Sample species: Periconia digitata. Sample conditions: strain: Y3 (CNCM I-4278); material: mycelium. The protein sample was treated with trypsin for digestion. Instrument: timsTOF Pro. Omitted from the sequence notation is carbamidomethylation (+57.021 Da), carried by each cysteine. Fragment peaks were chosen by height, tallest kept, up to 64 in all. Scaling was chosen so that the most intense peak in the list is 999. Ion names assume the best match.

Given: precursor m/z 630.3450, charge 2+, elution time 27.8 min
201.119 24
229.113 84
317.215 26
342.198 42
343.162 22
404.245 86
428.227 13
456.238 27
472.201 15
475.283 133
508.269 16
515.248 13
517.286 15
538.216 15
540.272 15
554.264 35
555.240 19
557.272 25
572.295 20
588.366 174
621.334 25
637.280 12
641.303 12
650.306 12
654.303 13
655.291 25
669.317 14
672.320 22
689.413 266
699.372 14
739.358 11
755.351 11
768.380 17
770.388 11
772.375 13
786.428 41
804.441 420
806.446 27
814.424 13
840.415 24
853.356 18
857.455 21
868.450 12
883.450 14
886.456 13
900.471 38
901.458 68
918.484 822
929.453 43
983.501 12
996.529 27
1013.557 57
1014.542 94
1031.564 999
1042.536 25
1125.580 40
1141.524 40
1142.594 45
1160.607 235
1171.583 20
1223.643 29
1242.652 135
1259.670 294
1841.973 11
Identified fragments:
  201.12 a2
  229.11 b2
  317.22 y3
  342.20 b3
  404.25 y4
  456.24 b4
  472.20 int ELND
  475.28 y5
  572.30 y11-NH3^2
  588.37 y6
  621.33 p-H2O^2
  654.30 b6-H2O
  655.29 b6-NH3
  672.32 b6
  689.41 y7
  768.38 b7-NH3
  786.43 y8-H2O
  804.44 y8
  900.47 y9-H2O
  901.46 y9-NH3
  918.48 y9
  1013.56 y10-H2O
  1014.54 y10-NH3
  1031.56 y10
  1142.59 y11-H2O
  1160.61 y11
  1259.67 p
Likeliest peptide: VELNDTLASGLK 99%
Modifications: none
Monoisotopic mass: 1258.6769 Da
Mass error: -1.1 ppm
Bonds covered: 9 of 11
Protein's organism: Periconia digitata
Measured neutral mass: 1258.675 Da
Order not shown by the fragments: G10-K12